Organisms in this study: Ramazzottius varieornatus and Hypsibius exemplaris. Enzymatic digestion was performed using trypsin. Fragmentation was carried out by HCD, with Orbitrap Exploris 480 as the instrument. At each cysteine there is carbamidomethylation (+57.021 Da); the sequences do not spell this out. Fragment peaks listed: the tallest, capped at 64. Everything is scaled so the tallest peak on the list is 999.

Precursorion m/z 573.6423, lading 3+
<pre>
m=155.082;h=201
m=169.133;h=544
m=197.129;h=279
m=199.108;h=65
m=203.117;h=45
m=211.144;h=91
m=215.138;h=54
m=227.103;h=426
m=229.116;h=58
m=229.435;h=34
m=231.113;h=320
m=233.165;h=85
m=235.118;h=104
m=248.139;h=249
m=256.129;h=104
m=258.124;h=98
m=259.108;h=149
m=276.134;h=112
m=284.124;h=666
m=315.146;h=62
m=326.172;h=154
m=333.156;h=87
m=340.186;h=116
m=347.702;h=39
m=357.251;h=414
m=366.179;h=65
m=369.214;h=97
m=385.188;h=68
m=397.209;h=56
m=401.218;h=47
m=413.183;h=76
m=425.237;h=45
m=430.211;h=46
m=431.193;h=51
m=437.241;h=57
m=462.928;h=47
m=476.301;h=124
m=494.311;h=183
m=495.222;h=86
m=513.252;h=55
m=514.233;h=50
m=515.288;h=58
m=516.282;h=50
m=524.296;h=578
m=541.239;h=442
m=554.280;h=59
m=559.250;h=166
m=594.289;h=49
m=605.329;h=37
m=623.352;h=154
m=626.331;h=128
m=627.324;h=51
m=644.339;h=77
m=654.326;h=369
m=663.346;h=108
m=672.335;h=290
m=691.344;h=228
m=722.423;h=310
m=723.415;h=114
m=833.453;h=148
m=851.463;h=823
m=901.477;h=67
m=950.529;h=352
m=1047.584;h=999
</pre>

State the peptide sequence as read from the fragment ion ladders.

The precursor appears at m/z 573.6423 with charge 3+; its neutral mass is 1717.905 Da.

With water plus a proton (19.018) as the starting point, the y ladder from the C-terminus reads:
y? 357.251: +338.233 = a gap, not read here
y? 494.311: +137.060 = H
y? 623.352: +129.041 = E
y? 722.423: +99.071 = V
y? 851.463: +129.040 = E
y? 950.529: +99.066 = V
y? 1047.584: +97.055 = P
MH+ exceeds the last y ion by 671.33, corresponding to a gap, not read here

Stepping through the b ions from the N-terminus, beginning from a proton (1.007):
b2 276.134: +275.127 = a gap consistent with F + Q, or K + M(+15.99)
b3 333.156: +57.022 = G
b4 430.211: +97.055 = P
b5 559.250: +129.039 = E
b6 672.335: +113.085 = L/I

So far the sequence reads <275.127>GPELPVEVEH<338.233>, with masses in place of the unread parts. Read L as L or I.

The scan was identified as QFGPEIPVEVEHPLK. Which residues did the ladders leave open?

275.127: QF, 275.127 by calculation
338.233: PLK, 338.232 by calculation
The whole peptide comes to 1717.904 Da, against 1717.905 measured.

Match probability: 0.99
Assigned peaks: 1047.584 -> y9 | 851.463 -> y7 | 284.124 -> internal GPE | 524.296 -> y9²⁺ | 169.133 -> internal PV-CO | 541.239 -> b5-H2O | 227.103 -> internal PE | 357.251 -> y3 | 654.326 -> b6-H2O | 950.529 -> y8 | 722.423 -> y6 | 672.335 -> b6 | 197.129 -> internal PV | 248.139 -> a2 | 691.344 -> internal PVEVEH | 155.082 -> internal GP | 494.311 -> y4 | 559.250 -> b5 | 326.172 -> internal PVE | 623.352 -> y5 | 259.108 -> b2-NH3 | 833.453 -> y7-H2O | 476.301 -> y4-H2O | 340.186 -> internal PEI | 276.134 -> b2 | 235.118 -> internal HP | 258.124 -> b2-H2O | 211.144 -> internal IP | 333.156 -> b3 | 495.222 -> internal EVEH | 644.339 -> a6 | 413.183 -> b4-NH3 | 199.108 -> internal PE-CO | 366.179 -> internal VEH | 315.146 -> b3-H2O | 554.280 -> internal PVEVE | 229.116 -> internal VE | 515.288 -> y9-H2O²⁺ | 437.241 -> internal PEIP | 397.209 -> internal GPEI | 431.193 -> internal FGPE | 462.928 -> y12³⁺ | 430.211 -> b4 | 425.237 -> internal PVEV